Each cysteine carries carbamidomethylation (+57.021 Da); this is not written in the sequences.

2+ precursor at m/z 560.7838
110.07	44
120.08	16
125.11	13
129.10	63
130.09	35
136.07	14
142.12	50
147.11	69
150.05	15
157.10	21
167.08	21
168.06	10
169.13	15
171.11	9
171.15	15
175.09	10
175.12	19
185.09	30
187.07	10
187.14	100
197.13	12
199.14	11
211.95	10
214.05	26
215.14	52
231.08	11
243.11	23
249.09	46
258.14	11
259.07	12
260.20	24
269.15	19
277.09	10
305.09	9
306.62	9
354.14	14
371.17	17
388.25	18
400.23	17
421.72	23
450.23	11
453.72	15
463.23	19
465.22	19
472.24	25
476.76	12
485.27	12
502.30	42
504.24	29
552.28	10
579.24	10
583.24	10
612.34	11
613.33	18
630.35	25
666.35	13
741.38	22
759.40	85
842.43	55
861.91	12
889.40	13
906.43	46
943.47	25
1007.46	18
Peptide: ITM(ox)EQNQIK [very high, 99%]
Mods: oxidation on M3 | Elemental formula: C46H81N13O17S | Calculated monoisotopic mass: 1119.5594 Da | Precursor mass error: -5.7 ppm | Intensity explained: 60% | Organism: Salmo salar
Ion assignments: {"147.11": "y1", "260.20": "y2", "388.25": "y3", "502.30": "y4", "630.35": "y5", "759.40": "y6", "906.43": "y7", "453.72": "y7^2+", "504.24": "y8^2+", "215.14": "b2", "129.10": "y1-H2O", "130.09": "y1-NH3", "485.27": "y4-NH3", "613.33": "y5-NH3", "741.38": "y6-H2O", "842.43": "y7-CH4SO", "889.40": "y7-NH3", "421.72": "y7-CH4SO^2+", "472.24": "y8-CH4SO^2+", "197.13": "b2-H2O", "187.14": "a2", "552.28": "p-NH3^2+", "231.08": "internal TM(ox)-H2O", "243.11": "internal QN", "249.09": "internal TM(ox)", "259.07": "internal M(ox)E-H2O", "277.09": "internal M(ox)E", "371.17": "internal QNQ"}

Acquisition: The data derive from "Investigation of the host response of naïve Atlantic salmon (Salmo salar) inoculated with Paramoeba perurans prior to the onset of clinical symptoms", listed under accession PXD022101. Organism: Salmo salar. The sample: material: blood serum. Proteins were subjected to digestion with trypsin. Acquired on Q Exactive with HCD.